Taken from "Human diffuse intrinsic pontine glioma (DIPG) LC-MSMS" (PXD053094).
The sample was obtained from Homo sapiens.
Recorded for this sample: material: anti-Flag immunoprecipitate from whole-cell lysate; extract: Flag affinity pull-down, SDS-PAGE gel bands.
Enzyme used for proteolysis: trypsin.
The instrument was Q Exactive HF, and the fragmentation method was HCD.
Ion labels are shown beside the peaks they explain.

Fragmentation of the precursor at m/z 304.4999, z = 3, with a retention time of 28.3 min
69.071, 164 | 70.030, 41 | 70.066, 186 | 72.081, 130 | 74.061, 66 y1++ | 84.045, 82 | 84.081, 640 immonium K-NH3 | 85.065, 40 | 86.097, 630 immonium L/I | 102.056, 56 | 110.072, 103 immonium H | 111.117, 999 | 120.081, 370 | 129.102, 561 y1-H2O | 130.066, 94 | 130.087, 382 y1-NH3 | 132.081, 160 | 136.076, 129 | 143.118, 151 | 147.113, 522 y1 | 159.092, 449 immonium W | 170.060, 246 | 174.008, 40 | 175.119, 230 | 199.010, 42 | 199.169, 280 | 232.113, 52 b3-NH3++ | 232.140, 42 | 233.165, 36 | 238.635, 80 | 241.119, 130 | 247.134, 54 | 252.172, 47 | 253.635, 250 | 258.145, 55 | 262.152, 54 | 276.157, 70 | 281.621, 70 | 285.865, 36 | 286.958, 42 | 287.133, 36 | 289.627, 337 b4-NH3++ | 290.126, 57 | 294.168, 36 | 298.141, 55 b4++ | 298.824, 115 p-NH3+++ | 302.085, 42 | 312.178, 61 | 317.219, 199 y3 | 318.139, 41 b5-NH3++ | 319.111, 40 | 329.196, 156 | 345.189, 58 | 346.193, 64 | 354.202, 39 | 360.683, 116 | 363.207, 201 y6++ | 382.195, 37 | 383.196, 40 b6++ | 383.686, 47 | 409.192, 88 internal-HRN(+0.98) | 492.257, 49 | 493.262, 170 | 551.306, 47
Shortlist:
1. WHRN(+0.98)GIK (prob. 75%)